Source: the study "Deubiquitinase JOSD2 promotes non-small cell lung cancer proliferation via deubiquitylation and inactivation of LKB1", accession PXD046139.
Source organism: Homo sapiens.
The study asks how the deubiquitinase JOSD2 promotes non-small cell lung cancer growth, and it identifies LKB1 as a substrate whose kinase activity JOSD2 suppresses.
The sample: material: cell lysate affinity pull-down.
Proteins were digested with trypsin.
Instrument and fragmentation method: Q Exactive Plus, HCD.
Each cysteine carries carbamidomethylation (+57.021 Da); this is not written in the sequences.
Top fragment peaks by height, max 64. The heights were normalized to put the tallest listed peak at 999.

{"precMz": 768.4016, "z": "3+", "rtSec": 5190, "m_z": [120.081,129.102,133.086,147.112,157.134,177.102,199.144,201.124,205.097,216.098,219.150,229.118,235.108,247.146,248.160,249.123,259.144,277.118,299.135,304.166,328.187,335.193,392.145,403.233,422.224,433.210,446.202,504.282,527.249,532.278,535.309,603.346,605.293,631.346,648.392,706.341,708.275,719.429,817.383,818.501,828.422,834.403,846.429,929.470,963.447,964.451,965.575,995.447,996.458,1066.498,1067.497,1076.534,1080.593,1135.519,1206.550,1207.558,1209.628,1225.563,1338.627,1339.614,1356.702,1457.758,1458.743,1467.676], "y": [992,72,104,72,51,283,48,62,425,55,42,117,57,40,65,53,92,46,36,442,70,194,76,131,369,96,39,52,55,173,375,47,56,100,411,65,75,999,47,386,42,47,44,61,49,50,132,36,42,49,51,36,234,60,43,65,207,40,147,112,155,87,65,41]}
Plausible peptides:
* GFVVEVNTTFEDFVAIISSTK (almost certain, 99%)
Formula: C106H163N23O34
Calculated monoisotopic mass: 2302.1733 Da
Precursor mass error: +4.2 ppm
Cleavages seen: 18 of 20
Source protein: Pre-mRNA-processing factor 40 homolog A (PRPF40A, O75400)
Location: 687-707
Residues the ladder does not order: G1-F2, N7-T8
Peak annotations:
- Imm-F, 120.081
- y1-18, 129.102
- y1, 147.112
- a2, 177.102
- internal-VV, 199.144
- internal-IS, 201.124
- b2, 205.097
- internal-NT, 216.098
- internal-FV-28, 219.150
- internal-VE, 229.118
- internal-FV, 247.146
- y2, 248.160
- internal-TF, 249.123
- internal-FE, 277.118
- b3, 304.166
- internal-VVE, 328.187
- y3, 335.193
- internal-FED, 392.145
- b4, 403.233
- y4, 422.224
- internal-DFVA, 433.210
- a5, 504.282
- b5, 532.278
- y5, 535.309
- a6, 603.346
- b6, 631.346
- y6, 648.392
- y7, 719.429
- y8, 818.501
- b8-18, 828.422
- b8, 846.429
- b9-18, 929.470
- y9, 965.575
- b10-18, 1076.534
- y10, 1080.593
- y11, 1209.628
- b12, 1338.627
- y12, 1356.702
- y13, 1457.758
- b13-18, 1467.676